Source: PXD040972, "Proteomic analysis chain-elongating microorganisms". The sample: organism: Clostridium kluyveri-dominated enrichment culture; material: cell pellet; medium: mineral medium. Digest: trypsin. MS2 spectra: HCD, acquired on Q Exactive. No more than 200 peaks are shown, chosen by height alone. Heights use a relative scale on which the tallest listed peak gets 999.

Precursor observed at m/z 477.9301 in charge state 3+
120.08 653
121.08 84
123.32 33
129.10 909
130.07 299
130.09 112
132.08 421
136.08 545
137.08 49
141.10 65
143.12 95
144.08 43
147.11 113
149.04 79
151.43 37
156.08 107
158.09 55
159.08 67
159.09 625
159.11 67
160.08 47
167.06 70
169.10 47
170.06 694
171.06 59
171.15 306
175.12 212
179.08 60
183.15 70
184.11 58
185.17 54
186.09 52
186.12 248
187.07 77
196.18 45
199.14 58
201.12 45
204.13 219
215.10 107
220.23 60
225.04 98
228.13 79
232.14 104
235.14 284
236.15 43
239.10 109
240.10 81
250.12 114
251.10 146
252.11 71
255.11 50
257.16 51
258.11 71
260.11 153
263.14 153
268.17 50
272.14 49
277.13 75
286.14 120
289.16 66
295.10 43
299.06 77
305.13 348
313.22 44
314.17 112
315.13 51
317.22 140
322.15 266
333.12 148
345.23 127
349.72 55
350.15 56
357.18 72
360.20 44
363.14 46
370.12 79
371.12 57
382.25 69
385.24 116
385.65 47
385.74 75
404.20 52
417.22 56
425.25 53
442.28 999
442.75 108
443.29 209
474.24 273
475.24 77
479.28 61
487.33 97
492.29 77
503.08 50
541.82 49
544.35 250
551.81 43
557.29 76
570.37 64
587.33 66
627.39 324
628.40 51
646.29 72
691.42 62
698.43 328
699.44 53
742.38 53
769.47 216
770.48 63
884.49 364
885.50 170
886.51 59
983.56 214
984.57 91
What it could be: {"WYVVDAAGKPLGR": "confident"}
Modified residues: none; Error: +1.0 ppm; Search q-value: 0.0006; Measured neutral mass: 1430.768 Da
Peak assignments: 175.12 y1; 232.14 y2; 345.23 y3; 442.28 y4; 570.37 y5; 627.39 y6; 698.43 y7; 349.72 y7(2+); 769.47 y8; 385.24 y8(2+); 884.49 y9; 442.75 y9(2+); 983.56 y10; 492.29 y10(2+); 541.82 y11(2+); 350.15 b2; 158.09 y1-NH3; 425.25 y4-NH3; 322.15 a2; 257.16 internal AGK; 258.11 internal DAA; 268.17 internal PLG; 286.14 internal VDA; 314.17 internal VVD; 315.13 internal DAAG; 357.18 internal VDAA; 136.08 immonium Y; 159.09 immonium W; 137.08 immonium Y M+1; 385.74 y8(2+) M+1; 443.29 y4 M+1; 699.44 y7 M+1; 770.48 y8 M+1; 885.50 y9 M+1; 984.57 y10 M+1